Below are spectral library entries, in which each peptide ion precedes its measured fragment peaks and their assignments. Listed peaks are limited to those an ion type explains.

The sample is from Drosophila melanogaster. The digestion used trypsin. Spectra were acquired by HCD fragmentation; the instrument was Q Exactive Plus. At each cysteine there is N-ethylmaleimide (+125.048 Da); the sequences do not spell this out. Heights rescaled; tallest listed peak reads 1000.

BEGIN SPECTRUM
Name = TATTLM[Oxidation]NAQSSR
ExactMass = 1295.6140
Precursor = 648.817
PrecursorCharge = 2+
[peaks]
145.097|545(a2)  173.092|775(b2)  175.119|459(y1)  186.087|120(int(NA))  262.151|131(y2)
274.140|339(b3)  349.183|394(y3)  357.177|372(b4-H2O)  470.261|305(b5-H2O)  477.242|376(y4)
512.249|176(y9²⁺)  548.278|212(y5)  639.808|473(precursor-H2O²⁺)  662.323|637(y6)  745.357|430(y7-CH4SO)
809.357|1000(y7)  922.441|576(y8)  959.497|148(y9-CH4SO)  1023.489|291(y9)  1124.533|231(y10)
END SPECTRUM
Est. probability: 99%

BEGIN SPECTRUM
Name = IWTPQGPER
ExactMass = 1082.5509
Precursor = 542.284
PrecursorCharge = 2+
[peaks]
84.045|148(imm(E-H2O))  86.097|1000(imm(L/I))  101.071|140(imm(Q))  102.055|113(imm(E))  175.119|168(y1)
272.176|103(a2)  300.171|153(b2)  342.177|121(y6²⁺)  383.696|112(y7-H2O²⁺)  683.347|287(b6)
784.395|197(y7)
END SPECTRUM
Est. probability: 99%